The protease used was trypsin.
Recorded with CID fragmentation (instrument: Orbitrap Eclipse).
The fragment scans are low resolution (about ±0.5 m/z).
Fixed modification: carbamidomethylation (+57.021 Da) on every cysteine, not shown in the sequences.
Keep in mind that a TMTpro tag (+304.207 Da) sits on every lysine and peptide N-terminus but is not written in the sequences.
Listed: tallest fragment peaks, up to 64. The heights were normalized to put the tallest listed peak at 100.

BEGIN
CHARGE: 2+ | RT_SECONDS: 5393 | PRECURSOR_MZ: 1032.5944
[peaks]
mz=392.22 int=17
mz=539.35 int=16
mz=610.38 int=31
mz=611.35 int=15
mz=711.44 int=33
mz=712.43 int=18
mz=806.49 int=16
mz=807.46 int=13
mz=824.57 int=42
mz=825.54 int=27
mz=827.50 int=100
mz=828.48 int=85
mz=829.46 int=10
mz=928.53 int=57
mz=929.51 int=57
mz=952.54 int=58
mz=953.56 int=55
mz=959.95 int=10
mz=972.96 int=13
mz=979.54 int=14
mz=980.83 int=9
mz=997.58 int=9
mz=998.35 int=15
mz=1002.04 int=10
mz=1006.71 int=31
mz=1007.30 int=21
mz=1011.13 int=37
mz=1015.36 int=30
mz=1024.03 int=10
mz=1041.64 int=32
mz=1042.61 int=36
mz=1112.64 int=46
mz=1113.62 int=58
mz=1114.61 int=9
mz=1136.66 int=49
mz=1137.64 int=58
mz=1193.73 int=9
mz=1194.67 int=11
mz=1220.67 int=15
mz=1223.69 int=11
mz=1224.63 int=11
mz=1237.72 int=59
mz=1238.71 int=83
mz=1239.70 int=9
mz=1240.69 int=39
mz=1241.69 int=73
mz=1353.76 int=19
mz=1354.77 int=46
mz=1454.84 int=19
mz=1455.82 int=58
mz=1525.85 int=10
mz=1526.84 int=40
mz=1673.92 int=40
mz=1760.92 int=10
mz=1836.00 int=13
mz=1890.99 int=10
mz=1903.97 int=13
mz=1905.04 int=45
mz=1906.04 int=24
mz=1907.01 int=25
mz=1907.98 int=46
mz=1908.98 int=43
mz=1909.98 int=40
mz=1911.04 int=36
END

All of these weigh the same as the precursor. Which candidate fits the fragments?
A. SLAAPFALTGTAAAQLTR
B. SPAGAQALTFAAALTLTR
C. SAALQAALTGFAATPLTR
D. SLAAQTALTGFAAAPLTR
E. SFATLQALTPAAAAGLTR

Selected: E, SFATLQALTPAAAAGLTR. Counting the matched b and y ions gives 1 for A, 1 for B, 1 for C, 1 for D and 17 for E.

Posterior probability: 0.99
Fragment matches: y9 at 827.50; y10 at 928.53; y11 at 1041.64; y12 at 1112.64; y13 at 1240.69; y14 at 1353.76; y15 at 1454.84; y16 at 1525.85; b1 at 392.22; b2 at 539.35; b3 at 610.38; b4 at 711.44; b5 at 824.57; b6 at 952.54; b8 at 1136.66; b9 at 1237.72; y13-NH3 at 1223.69; b5-H2O at 806.49; b9-NH3 at 1220.67; b3 M+1 at 611.35; b5 M+1 at 825.54